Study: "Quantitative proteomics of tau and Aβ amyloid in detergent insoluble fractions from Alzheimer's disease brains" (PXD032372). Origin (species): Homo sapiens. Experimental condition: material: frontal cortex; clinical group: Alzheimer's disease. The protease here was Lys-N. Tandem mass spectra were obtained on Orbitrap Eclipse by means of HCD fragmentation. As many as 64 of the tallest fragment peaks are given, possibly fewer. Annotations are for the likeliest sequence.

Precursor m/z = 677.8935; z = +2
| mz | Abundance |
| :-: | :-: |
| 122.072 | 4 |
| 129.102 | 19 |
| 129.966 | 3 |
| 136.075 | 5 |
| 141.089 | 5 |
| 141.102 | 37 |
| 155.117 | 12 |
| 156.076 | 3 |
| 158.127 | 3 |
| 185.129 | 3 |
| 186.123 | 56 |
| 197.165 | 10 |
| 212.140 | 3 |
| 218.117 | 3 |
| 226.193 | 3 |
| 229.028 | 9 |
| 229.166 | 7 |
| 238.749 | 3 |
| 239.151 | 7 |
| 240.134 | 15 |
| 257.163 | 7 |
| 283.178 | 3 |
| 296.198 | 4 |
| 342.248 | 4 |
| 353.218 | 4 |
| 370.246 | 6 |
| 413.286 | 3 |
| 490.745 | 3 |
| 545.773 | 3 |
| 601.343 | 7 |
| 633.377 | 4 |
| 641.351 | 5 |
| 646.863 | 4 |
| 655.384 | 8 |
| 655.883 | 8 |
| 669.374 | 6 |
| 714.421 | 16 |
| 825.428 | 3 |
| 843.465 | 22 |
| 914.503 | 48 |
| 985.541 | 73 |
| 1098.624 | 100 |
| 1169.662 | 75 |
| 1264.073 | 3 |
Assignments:
a1 158.127
int(AL) 185.129
b1 186.123
a2 229.166
b2-H2O 239.151
b2-NH3 240.134
b2 257.163
a3 342.248
b3-NH3 353.218
b3 370.246
y5 601.343
b11++ 633.377
b6 641.351
p-NH3++ 669.374
y6 714.421
y7 843.465
y8 914.503
y9 985.541
y10 1098.624
y11 1169.662
Ranking:
  (cam)-KALAAELNQLRA (prob. 55%)
  K(cam)ALAAELNQLRA (prob. 35%)
Same sequence; the site is what is uncertain.
Protein: Glial fibrillary acidic protein (GFAP, P14136)
Organism: Homo sapiens
Measured neutral mass: 1353.772 Da